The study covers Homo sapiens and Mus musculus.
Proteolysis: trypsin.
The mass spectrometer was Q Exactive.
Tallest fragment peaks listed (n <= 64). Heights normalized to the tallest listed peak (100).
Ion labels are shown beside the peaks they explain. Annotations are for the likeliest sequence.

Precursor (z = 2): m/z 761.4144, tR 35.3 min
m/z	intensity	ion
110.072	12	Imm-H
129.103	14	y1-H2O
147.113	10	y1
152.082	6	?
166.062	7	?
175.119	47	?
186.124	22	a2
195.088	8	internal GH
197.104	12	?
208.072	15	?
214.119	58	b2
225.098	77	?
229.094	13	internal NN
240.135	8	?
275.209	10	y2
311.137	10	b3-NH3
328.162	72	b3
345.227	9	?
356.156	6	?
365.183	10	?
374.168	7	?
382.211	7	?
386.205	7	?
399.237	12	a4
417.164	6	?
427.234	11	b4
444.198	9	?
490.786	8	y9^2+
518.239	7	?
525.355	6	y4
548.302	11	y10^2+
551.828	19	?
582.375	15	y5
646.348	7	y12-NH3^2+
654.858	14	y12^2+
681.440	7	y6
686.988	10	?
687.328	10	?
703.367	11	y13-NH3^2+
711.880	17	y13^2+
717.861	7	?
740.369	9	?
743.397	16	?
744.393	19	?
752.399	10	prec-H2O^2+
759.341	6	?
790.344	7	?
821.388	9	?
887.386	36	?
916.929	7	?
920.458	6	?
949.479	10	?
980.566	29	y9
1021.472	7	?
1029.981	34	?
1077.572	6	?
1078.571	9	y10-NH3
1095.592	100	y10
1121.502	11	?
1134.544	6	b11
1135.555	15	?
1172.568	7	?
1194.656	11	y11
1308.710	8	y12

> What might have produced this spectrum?
VNNVN[+0.9840]GNQVGHLKK
Match confidence: near certain, 99%
Alternatives: none close

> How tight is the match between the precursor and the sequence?
The error is +5.5 ppm relative to the theoretical m/z of 761.4102.

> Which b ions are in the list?
b2, b3, b4 and b11.

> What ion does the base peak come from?
m/z 1095.592, ion y10, the last 10 residues (NGNQVGHLKK), charge 1+.

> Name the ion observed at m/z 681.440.
m/z 681.440 is y6: the last 6 residues (VGHLKK), charge 1+.